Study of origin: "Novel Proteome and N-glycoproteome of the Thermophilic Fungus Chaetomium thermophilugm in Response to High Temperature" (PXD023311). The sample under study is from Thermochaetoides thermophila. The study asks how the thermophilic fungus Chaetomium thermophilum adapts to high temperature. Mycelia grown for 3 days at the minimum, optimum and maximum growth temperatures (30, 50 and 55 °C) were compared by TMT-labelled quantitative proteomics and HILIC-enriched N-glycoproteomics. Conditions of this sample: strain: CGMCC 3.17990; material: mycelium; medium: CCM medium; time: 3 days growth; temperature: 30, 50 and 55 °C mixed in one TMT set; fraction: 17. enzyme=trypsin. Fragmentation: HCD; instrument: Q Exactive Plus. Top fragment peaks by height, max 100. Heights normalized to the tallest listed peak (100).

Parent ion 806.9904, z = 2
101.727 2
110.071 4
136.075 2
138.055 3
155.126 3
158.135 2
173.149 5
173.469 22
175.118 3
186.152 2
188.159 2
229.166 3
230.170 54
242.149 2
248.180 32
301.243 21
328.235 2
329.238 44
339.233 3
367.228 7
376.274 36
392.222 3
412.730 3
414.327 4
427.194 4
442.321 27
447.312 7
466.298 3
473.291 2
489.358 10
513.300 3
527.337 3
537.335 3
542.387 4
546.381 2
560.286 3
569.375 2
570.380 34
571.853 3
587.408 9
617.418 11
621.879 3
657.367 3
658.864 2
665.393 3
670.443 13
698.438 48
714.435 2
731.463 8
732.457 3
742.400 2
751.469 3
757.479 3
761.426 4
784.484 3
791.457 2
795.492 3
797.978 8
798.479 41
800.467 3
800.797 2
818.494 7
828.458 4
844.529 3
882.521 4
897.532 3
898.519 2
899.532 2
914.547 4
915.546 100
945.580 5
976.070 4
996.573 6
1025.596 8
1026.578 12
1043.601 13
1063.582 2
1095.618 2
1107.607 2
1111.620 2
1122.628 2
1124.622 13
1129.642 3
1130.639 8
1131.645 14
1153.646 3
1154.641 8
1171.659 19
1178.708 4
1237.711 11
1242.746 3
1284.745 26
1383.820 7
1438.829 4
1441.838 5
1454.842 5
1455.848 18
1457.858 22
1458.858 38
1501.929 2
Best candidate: [TMT6plex]-VIQQPSNQIK[TMT6plex] [99%]
Chemical formula: C66[13C]8H127N17[15N]2O20 | Monoisotopic mass: 1611.9714 Da | Precursor mass error: -3.2 ppm | Intensity explained: 65% | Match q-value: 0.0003 | Organism: Chaetomium thermophilum | Neutral mass: 1611.966 Da | Order not fixed by the main ion series: none
Peak labels:
- whole tag, 230.17
- IQ internal, 242.15
- a1, 301.24
- b1, 329.24
- y1, 376.27
- a2, 414.33
- QPSN internal, 427.19
- b2, 442.32
- y2, 489.36
- y7-H2O++, 513.30
- a3, 542.39
- b3, 570.38
- y3, 617.42
- a4, 670.44
- b4, 698.44
- y4-NH3, 714.44
- y4, 731.46
- b5, 795.49
- parent-H2O++, 797.98
- parent-NH3++, 798.48
- y5, 818.49
- b6, 882.52
- y6-H2O, 897.53
- y6-NH3, 898.52
- y6, 915.55
- b7, 996.57
- y7-H2O, 1025.60
- y7-NH3, 1026.58
- y7, 1043.60
- b8-NH3, 1107.61
- b8, 1124.62
- y8-H2O, 1153.65
- y8-NH3, 1154.64
- y8, 1171.66
- b9, 1237.71
- y9, 1284.75